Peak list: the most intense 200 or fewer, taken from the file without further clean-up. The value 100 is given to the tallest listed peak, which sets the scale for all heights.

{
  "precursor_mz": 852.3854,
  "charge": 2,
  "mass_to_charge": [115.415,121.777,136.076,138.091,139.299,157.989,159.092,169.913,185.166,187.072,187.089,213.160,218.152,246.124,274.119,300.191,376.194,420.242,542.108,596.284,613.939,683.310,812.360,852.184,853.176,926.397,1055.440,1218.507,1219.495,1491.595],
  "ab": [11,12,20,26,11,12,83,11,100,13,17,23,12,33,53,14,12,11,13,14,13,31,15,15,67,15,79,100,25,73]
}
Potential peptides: unassigned
Neutral mass: 1702.756 Da

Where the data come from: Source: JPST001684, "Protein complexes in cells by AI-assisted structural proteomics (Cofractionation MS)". Organism: Bacillus subtilis subsp. subtilis str. 168. Conditions of this sample: strain: 168. Digestion of the proteins employed trypsin. The data come from Q Exactive.